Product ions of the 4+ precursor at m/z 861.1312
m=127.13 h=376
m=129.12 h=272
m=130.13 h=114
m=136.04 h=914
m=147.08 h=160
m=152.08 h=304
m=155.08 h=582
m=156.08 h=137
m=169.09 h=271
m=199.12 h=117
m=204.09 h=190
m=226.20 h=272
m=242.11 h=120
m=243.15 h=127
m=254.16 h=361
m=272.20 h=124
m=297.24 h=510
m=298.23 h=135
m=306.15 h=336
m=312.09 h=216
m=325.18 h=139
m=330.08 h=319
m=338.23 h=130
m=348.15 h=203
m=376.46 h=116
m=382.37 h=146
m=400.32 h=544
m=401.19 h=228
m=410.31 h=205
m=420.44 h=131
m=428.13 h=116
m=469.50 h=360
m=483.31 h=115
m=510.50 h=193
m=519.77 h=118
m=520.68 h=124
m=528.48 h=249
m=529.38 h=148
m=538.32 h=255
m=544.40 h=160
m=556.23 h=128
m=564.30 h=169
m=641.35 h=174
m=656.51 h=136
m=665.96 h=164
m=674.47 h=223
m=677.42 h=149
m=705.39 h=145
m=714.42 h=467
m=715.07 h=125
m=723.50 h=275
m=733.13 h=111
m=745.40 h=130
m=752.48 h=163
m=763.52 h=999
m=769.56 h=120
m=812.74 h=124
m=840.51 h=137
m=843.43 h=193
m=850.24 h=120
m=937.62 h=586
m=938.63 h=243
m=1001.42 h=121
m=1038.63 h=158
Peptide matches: not identified
Neutral mass: 3440.496 Da

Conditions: Species sampled: Mus musculus. Spectra from Orbitrap Fusion Lumos. Fragment tolerance: 0.5 m/z.